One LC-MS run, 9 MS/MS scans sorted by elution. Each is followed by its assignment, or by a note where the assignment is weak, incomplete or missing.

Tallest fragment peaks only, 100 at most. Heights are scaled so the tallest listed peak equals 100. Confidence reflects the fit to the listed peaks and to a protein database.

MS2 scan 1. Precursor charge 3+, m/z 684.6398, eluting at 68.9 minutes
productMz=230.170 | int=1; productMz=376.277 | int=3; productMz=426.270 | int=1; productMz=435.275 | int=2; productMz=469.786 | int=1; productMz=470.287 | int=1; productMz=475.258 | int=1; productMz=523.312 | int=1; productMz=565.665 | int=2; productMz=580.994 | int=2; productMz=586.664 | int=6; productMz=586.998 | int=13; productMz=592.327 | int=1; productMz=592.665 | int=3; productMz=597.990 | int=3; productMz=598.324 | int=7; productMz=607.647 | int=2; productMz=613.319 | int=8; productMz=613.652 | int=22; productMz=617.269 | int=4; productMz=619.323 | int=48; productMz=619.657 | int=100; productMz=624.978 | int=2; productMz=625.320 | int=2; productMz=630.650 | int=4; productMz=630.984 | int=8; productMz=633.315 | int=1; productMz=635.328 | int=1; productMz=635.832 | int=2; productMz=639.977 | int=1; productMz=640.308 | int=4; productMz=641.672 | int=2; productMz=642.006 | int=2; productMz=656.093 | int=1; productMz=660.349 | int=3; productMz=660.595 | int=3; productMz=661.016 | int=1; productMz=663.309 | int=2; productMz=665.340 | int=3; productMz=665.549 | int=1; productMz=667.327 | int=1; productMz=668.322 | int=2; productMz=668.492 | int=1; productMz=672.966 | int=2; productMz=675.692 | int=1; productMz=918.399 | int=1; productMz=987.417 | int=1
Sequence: (tmt)-TLSRS(ph)LS(ph)NNS(ph)M(ox)K(tmt)
Match probability: 0.25
Lower-ranked matches: (tmt)-T(ph)LSRSLS(ph)NNS(ph)M(ox)K(tmt) (0.20); (tmt)-TLS(ph)RSLS(ph)NNS(ph)M(ox)K(tmt) (0.20); (tmt)-T(ph)LSRS(ph)LSNNS(ph)M(ox)K(tmt) (0.05)
Too few site-determining ions to place the modification firmly.
Labelled peaks, assuming the first: 230.170 = cleaved tag, 376.277 = y1, 435.275 = b6-98^2+, 475.258 = b6-18^2+, 523.312 = y2, 592.327 = y3-98, 663.309 = p-64^3+, 918.399 = y5, 987.417 = y6-98

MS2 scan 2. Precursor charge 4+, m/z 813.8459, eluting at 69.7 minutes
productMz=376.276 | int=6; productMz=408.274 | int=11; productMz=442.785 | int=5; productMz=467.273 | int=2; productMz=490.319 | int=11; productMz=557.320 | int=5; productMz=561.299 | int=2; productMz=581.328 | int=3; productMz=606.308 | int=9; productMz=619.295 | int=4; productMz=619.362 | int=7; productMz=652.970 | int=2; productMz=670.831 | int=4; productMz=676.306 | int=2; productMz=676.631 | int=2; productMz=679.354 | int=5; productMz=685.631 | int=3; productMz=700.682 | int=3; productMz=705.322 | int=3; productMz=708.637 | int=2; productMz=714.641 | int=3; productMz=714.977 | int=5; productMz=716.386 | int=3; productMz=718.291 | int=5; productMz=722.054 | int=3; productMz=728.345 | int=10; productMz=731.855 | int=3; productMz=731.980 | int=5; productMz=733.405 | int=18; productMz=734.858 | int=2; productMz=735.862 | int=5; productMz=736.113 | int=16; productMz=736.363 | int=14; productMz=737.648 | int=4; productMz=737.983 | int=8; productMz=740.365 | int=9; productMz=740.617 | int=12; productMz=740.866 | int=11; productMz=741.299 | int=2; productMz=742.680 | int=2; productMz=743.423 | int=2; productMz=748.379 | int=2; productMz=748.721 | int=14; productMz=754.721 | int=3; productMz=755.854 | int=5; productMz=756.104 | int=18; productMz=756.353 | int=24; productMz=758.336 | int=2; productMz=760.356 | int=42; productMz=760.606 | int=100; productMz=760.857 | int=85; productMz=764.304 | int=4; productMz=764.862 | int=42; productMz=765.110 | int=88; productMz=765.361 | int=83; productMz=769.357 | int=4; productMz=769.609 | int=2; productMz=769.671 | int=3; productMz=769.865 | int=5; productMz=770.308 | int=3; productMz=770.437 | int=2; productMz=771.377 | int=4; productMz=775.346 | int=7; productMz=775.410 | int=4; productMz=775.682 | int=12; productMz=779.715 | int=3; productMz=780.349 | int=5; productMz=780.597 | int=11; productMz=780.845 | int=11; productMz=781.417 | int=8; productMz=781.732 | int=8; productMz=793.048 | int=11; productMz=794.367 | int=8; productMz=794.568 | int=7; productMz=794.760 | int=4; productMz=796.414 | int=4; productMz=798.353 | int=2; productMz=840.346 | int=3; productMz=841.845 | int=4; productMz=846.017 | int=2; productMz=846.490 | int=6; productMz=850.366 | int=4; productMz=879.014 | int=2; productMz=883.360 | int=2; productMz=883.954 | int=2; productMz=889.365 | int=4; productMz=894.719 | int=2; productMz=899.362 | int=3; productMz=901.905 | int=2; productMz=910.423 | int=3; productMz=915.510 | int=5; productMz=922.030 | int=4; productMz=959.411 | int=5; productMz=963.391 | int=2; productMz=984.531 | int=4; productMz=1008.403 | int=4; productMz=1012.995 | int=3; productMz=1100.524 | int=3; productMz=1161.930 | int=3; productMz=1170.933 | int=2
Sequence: (tmt)-IK(tmt)DS(ph)NDEDDS(ph)YDHSS(ph)INENK(tmt)
Match probability: 0.70
Lower-ranked matches: (tmt)-IK(tmt)DS(ph)NDEDDS(ph)YDHS(ph)SINENK(tmt) (0.15); (tmt)-IK(tmt)DS(ph)NDEDDSY(ph)DHSS(ph)INENK(tmt) (0.05)
Too few site-determining ions to place the modification firmly.
Source protein: Transcription elongation factor SPT6, putative (PF3D7_1406200, Q8IM32)
Labelled peaks, assuming the first: 376.276 = y1, 408.274 = b3^2+, 442.785 = b4-98^2+, 490.319 = y2, 557.320 = b6-98^2+, 606.308 = b6^2+, 619.295 = y8^2+, 619.362 = y3, 670.831 = b7^2+, 679.354 = b8-98^2+, 716.386 = y4-17, 718.291 = b13^3+, 728.345 = b8^2+, 733.405 = y4, 758.336 = y10^2+, 841.845 = y11^2+, 846.490 = y5, 850.366 = y12-98^2+, 901.905 = b11-98^2+, 915.510 = y6-98, 959.411 = b12-98^2+, 1008.403 = b12^2+, 1100.524 = y7

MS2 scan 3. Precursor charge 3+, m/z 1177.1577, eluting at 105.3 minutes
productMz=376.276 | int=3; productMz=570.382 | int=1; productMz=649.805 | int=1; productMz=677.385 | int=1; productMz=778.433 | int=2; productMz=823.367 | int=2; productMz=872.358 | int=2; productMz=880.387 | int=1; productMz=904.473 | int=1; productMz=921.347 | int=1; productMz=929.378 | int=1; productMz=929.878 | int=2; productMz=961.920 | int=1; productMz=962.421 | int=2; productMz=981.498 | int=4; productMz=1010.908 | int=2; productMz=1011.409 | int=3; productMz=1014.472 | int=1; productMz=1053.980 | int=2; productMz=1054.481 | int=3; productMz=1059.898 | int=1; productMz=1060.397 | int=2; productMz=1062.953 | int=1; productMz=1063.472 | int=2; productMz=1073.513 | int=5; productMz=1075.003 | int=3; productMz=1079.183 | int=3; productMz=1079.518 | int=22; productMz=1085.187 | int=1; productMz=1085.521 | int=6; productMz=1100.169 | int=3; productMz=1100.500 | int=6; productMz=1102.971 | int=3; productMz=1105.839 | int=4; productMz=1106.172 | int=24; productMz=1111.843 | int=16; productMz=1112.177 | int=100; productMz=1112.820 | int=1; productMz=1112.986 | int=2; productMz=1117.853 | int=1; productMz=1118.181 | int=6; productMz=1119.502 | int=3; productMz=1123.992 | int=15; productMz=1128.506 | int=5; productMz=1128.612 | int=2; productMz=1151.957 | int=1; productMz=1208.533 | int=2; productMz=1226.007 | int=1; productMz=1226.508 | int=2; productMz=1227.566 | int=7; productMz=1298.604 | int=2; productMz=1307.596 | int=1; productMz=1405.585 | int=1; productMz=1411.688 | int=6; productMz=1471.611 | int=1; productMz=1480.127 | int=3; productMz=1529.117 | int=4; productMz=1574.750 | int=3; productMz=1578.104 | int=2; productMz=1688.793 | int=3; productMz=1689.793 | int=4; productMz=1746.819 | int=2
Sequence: (tmt)-HIGNTNDMDAIYNGPS(ph)DVS(ph)HGS(ph)TWDK(tmt)
Match probability: 0.70
Labelled peaks: 376.276 = y1, 649.805 = b10^2+, 677.385 = y3, 778.433 = y4, 872.358 = y13-98^2+, 904.473 = y6-98, 921.347 = y13^2+, 929.378 = y14-98^2+, 929.878 = y14-98^2+ isotope, 981.498 = b7, 1010.908 = y15-98^2+, 1011.409 = y15-98^2+ isotope, 1059.898 = y15^2+, 1060.397 = y15^2+ isotope, 1062.953 = b17^2+, 1102.971 = y17-98^2+, 1151.957 = y17^2+, 1208.533 = y8-98, 1226.007 = y19-98^2+, 1226.508 = y19-98^2+ isotope, 1227.566 = b9, 1298.604 = b10, 1307.596 = y9-98, 1405.585 = y9, 1411.688 = b11, 1574.750 = b12, 1688.793 = b13, 1689.793 = b13 isotope

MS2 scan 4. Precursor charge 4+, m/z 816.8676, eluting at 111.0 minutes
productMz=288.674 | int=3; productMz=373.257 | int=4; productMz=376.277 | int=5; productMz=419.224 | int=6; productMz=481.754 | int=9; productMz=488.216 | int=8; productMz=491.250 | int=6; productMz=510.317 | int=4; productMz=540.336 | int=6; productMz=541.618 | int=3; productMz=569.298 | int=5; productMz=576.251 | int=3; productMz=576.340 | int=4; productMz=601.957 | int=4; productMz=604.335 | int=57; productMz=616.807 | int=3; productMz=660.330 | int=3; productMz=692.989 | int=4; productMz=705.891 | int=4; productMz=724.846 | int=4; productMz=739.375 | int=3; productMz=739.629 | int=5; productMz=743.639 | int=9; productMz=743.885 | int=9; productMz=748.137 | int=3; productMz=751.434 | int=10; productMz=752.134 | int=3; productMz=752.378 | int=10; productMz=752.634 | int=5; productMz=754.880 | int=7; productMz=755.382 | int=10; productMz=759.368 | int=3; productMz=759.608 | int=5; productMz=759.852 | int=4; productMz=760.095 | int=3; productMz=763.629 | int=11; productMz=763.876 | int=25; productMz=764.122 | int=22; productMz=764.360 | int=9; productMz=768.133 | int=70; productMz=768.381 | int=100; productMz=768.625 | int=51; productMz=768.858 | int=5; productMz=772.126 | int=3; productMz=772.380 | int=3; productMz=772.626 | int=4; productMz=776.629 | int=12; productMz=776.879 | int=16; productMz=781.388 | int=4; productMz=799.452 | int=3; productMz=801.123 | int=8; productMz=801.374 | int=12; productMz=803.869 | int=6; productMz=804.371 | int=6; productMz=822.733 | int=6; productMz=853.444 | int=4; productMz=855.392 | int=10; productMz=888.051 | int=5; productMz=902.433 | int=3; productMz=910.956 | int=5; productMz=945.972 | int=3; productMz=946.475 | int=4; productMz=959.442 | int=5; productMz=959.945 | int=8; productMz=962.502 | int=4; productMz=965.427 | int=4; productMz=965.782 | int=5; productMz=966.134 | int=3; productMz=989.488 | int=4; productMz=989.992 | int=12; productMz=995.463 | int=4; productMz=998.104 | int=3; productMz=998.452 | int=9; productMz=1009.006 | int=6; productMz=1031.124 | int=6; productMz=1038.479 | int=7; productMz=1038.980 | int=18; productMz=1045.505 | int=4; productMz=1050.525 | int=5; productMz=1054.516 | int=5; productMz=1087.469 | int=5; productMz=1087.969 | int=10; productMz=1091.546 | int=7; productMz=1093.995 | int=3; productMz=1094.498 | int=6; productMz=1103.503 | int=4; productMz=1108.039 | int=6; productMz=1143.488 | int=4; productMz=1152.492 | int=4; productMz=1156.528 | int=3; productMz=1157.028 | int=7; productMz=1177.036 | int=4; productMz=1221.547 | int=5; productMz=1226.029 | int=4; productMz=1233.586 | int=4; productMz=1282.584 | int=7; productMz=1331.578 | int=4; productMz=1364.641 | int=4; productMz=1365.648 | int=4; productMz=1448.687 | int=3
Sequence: (tmt)-M(ox)NIPNFESADT(ph)LK(tmt)T(ph)DES(ph)FHVVR
Match probability: 0.85
Lower-ranked matches: (tmt)-M(ox)NIPNFES(ph)ADTLK(tmt)T(ph)DES(ph)FHVVR (0.10)
Too few site-determining ions to place the modification firmly.
Modified residues: a TMT 6/10/11-plex tag on the N-terminus, oxidation on M1, phosphorylation on T11, a TMT 6/10/11-plex tag on K13, phosphorylation on T14 and phosphorylation on S17
Formula: C127[13C]8H215N32[15N]2O51P3S
Source protein: Protein phosphatase PPM12, putative (PF3D7_0704800, Q8IC22)
Labelled peaks, assuming the first: 373.257 = y3, 491.250 = b2, 510.317 = y4, 540.336 = b3-64, 576.251 = y9-98^2+, 576.340 = a3, 604.335 = b3, 751.434 = b5-64, 754.880 = y10-98^2+, 755.382 = y10-98^2+ isotope, 803.869 = y10^2+, 804.371 = y10^2+ isotope, 959.442 = y13-98^2+, 959.945 = y13-98^2+ isotope, 962.502 = b6, 1038.479 = y15-98^2+, 1087.469 = y15^2+, 1087.969 = y15^2+ isotope, 1091.546 = b7, 1156.528 = b15^2+, 1157.028 = b15^2+ isotope, 1364.641 = b10, 1365.648 = b10 isotope

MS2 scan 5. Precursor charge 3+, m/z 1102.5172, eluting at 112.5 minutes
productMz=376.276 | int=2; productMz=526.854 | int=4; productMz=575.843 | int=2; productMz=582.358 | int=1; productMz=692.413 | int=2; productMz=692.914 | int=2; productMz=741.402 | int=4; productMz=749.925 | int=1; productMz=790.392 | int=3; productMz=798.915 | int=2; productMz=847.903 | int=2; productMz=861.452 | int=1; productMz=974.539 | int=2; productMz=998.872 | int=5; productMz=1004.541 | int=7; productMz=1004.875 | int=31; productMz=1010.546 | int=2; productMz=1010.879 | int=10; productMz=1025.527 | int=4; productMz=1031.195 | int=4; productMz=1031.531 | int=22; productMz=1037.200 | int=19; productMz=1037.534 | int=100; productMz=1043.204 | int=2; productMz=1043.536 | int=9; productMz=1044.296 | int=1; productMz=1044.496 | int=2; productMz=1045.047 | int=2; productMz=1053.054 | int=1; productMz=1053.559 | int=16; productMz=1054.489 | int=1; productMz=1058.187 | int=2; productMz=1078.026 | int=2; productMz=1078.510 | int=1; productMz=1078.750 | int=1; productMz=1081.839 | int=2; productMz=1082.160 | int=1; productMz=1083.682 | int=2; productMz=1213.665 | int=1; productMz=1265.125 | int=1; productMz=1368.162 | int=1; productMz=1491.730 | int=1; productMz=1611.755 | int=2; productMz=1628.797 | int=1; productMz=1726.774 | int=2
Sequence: (tmt)-DQSTSIIGS(ph)LGQDDS(ph)FDK(tmt)IS(ph)HK(tmt)
Match probability: 0.85
Modified residues: a TMT 6/10/11-plex tag on the N-terminus, phosphorylation on S9, phosphorylation on S15, a TMT 6/10/11-plex tag on K18, phosphorylation on S20 and a TMT 6/10/11-plex tag on K22
Formula: C124[13C]12H223N31[15N]3O54P3
Source protein: Ubiquitin carboxyl-terminal hydrolase 1, putative (PF3D7_0104300, Q8I296)
Labelled peaks: 376.276 = y1, 526.854 = y5-98^2+, 575.843 = y5^2+, 582.358 = y3-98, 741.402 = y8-98^2+, 790.392 = y8^2+, 798.915 = y9-98^2+, 847.903 = y9^2+, 861.452 = b6, 974.539 = b7, 1054.489 = y13^2+, 1213.665 = b10-98, 1368.162 = y20-98^2+, 1611.755 = b13, 1628.797 = b14-98, 1726.774 = b14

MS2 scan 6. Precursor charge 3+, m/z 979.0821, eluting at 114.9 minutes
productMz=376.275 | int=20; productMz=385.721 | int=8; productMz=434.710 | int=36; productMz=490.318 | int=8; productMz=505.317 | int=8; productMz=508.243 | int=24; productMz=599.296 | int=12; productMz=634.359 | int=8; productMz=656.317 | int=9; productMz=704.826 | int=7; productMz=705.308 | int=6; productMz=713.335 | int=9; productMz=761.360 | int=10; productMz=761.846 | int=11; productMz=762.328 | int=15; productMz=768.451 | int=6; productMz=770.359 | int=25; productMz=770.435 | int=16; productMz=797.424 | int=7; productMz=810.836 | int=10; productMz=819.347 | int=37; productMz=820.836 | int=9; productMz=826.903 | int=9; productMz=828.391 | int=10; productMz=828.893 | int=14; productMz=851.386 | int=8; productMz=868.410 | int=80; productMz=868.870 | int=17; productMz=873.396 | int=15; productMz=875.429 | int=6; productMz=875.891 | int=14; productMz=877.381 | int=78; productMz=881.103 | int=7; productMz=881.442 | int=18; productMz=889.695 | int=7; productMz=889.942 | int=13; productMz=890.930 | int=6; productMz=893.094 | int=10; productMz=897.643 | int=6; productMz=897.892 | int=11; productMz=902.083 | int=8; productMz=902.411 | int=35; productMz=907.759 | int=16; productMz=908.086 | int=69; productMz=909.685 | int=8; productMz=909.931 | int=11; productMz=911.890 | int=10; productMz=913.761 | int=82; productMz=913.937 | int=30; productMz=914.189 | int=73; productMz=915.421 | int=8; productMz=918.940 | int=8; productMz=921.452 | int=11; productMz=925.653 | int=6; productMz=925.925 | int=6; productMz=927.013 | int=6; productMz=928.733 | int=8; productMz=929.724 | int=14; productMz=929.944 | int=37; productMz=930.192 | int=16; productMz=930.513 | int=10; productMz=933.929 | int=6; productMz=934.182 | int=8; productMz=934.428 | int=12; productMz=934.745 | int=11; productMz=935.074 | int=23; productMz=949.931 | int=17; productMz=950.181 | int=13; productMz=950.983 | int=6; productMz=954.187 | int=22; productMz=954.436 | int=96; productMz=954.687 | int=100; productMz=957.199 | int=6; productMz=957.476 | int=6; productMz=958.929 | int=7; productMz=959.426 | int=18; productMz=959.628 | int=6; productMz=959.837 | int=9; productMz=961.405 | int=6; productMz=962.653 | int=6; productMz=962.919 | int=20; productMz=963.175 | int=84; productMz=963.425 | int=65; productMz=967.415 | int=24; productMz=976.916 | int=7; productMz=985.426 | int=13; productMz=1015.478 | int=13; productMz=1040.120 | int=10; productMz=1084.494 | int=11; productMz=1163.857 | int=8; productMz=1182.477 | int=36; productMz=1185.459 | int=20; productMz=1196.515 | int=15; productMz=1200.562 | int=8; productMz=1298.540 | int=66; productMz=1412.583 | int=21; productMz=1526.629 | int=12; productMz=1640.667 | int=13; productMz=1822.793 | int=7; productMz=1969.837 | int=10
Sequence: (tmt)-NTSNDS(ph)EQINNNLS(ph)FPNS(ph)NK(tmt)
Match probability: 0.95
Modified residues: a TMT 6/10/11-plex tag on the N-terminus, phosphorylation on S6, phosphorylation on S14, phosphorylation on S18 and a TMT 6/10/11-plex tag on K20
Formula: C106[13C]8H184N31[15N]2O51P3
Source protein: Uncharacterized protein (PF3D7_0822900, Q8IB63)
Labelled peaks: 376.275 = y1, 385.721 = y5-98^2+, 434.710 = y5^2+, 490.318 = y2, 508.243 = y6^2+, 599.296 = y8-98^2+, 656.317 = y9-98^2+, 705.308 = y9^2+, 713.335 = y10-98^2+, 761.360 = b5, 762.328 = y10^2+, 770.359 = y11-98^2+, 770.435 = y5-98, 810.836 = y11-17^2+, 819.347 = y11^2+, 826.903 = y12-98^2+, 851.386 = y5-17, 868.410 = y5, 875.891 = y12^2+, 890.930 = y13-98^2+, 959.426 = b7-98, 1015.478 = y6, 1084.494 = y7-98, 1182.477 = y7, 1185.459 = b8, 1200.562 = b9-98, 1298.540 = b9, 1412.583 = b10, 1526.629 = b11, 1640.667 = b12, 1969.837 = b15-98

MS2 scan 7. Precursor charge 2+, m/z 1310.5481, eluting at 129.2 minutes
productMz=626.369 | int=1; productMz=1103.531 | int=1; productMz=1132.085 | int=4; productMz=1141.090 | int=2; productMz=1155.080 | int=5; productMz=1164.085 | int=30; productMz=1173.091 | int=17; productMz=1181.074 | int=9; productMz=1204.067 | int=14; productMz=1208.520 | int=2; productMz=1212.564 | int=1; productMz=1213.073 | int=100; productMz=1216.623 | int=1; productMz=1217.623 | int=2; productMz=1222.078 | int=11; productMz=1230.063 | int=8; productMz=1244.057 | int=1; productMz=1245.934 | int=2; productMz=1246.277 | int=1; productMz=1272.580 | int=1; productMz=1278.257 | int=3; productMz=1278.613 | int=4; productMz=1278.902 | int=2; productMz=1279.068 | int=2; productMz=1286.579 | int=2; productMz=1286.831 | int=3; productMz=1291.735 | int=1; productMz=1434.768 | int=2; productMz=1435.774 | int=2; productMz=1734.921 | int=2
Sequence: (tmt)-S(ph)M(ox)EYFHADIS(ph)QIS(ph)SYK(tmt)
Match probability: 0.50
Labelled peaks: 626.369 = y3, 1103.531 = y7-98, 1208.520 = b8-98, 1216.623 = y8-98, 1217.623 = y8-98 isotope

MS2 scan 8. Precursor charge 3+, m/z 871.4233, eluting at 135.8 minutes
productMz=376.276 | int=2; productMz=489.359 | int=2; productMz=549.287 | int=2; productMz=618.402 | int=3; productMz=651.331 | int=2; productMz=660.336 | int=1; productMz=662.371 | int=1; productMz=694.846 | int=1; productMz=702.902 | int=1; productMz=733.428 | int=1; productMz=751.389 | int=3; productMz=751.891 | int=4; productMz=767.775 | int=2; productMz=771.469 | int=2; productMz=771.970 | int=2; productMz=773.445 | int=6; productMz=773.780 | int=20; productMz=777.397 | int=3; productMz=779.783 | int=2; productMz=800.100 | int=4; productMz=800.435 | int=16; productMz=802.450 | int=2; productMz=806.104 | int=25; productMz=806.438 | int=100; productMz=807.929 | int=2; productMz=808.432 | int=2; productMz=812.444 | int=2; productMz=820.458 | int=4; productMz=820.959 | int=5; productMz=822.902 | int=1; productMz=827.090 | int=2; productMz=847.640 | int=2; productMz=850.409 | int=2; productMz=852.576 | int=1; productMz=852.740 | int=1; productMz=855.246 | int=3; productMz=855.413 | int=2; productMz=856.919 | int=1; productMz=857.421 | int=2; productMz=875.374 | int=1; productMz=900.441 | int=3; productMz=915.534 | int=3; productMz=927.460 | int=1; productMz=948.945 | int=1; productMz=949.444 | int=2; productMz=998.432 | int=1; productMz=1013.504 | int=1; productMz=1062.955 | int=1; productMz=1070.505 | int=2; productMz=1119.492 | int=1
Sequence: (tmt)-SYS(ph)LDS(ph)K(tmt)SIIS(ph)DELK(tmt)
Match probability: 0.30
Lower-ranked matches: (tmt)-S(ph)YSLDS(ph)K(tmt)SIIS(ph)DELK(tmt) (0.25); (tmt)-SYS(ph)LDSK(tmt)S(ph)IIS(ph)DELK(tmt) (0.15); (tmt)-S(ph)YSLDSK(tmt)S(ph)IIS(ph)DELK(tmt) (0.15)
Too few site-determining ions to place the modification firmly.
Source protein: Basal complex transmembrane protein 1 (PF3D7_0611600, C6KSW1)
Labelled peaks, assuming the first: 376.276 = y1, 489.359 = y2, 549.287 = b3-98, 618.402 = y3, 651.331 = b7-98^2+, 662.371 = b4-98, 694.846 = b8-98^2+, 733.428 = y4, 751.389 = b9-98^2+, 751.891 = b9-98^2+ isotope, 777.397 = b5-98, 802.450 = y5-98, 807.929 = b10-98^2+, 808.432 = b10-98^2+ isotope, 820.458 = y10-98^2+, 820.959 = y10-98^2+ isotope, 856.919 = b10^2+, 857.421 = b10^2+ isotope, 875.374 = b5, 915.534 = y6-98, 948.945 = b12-98^2+, 949.444 = b12-98^2+ isotope, 1013.504 = y6

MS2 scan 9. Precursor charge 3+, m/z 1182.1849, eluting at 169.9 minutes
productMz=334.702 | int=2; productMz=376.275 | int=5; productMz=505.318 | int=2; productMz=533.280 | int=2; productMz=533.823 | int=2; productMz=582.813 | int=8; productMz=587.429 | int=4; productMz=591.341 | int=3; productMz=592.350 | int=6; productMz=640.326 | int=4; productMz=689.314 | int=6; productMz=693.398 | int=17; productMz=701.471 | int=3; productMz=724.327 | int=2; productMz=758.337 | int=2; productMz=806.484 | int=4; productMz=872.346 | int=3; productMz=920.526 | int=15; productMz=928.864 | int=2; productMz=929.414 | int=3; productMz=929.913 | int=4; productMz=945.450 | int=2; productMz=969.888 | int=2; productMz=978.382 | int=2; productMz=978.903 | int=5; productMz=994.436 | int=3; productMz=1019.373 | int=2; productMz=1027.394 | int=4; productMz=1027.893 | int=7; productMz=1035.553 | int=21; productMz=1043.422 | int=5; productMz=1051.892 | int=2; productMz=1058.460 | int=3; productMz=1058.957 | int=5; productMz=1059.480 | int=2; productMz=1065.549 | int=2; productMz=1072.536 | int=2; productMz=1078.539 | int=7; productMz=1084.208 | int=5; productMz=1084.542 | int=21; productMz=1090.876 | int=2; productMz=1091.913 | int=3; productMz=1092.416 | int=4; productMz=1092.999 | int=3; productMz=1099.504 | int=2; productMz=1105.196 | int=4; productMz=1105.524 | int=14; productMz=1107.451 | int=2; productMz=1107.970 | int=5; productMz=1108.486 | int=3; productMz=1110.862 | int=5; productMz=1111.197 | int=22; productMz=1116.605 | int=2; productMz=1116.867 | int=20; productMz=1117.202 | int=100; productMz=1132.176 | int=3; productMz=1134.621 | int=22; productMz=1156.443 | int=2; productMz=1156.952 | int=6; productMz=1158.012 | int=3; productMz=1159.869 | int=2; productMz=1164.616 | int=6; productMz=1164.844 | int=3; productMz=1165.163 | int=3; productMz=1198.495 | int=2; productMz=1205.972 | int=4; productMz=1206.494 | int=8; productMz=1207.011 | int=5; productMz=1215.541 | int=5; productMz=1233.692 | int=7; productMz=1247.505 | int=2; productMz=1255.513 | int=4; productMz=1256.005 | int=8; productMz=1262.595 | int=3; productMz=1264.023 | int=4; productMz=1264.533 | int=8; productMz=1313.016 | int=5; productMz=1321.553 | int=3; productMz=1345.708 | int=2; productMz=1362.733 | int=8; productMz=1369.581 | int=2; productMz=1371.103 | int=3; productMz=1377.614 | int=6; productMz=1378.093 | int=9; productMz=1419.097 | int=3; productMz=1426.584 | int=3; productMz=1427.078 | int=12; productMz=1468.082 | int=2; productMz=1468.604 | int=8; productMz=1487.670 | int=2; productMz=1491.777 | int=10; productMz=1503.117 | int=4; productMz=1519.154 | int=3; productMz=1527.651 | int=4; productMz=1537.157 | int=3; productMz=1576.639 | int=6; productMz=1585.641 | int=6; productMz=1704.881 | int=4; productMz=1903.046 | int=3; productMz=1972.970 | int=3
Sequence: (tmt)-K(tmt)NS(ph)NT(ph)VDS(ph)S(ph)ENVEEVVDNLTSEK(tmt)
Match probability: 0.98
Modified residues: a TMT 6/10/11-plex tag on the N-terminus, a TMT 6/10/11-plex tag on K1, phosphorylation on S3, phosphorylation on T5, phosphorylation on S8, phosphorylation on S9 and a TMT 6/10/11-plex tag on K23
Formula: C126[13C]12H233N32[15N]3O64P4
Source protein: KS1 protein (PF3D7_1441100, Q8IL59)
Labelled peaks: 376.275 = y1, 505.318 = y2, 533.280 = b5-98^2+, 582.813 = b6-98^2+, 587.429 = b1, 592.350 = y3, 640.326 = b7-98^2+, 689.314 = b7^2+, 693.398 = y4, 701.471 = b2, 806.484 = y5, 920.526 = y6, 928.864 = b11-98^2+, 1027.394 = b12^2+, 1027.893 = b12^2+ isotope, 1035.553 = y7, 1065.549 = b5-98, 1091.913 = b13^2+, 1092.416 = b13^2+ isotope, 1092.999 = y17-98^2+, 1107.451 = b14-98^2+, 1116.605 = y8-18, 1134.621 = y8, 1156.443 = b14^2+, 1164.616 = b6-98, 1205.972 = b15^2+, 1233.692 = y9, 1255.513 = b16^2+, 1256.005 = b16^2+ isotope, 1262.595 = b6, 1264.023 = b17-98^2+, 1264.533 = b17-98^2+ isotope, 1313.016 = b17^2+, 1345.708 = y10-17, 1362.733 = y10, 1377.614 = b7, 1426.584 = b19^2+, 1491.777 = y11, 1576.639 = b22-17^2+, 1704.881 = y13

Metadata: Sample organism: Plasmodium falciparum 3D7. The sample: strain: 3D7 DiCre PP7-HA:loxP; material: schizonts (saponin-lysed parasite pellet); medium: RPMI 1640 with Albumax II in human erythrocytes; extract: SMOAC phosphopeptide enrichment, basic reversed-phase fractionation; tmt channels: vehicle (DMSO) vs rapamycin-induced PP7 disruption, 5 each; fraction: fraction 4. Digested with trypsin. The fragmentation method was CID, and the measurements were made on Orbitrap Eclipse.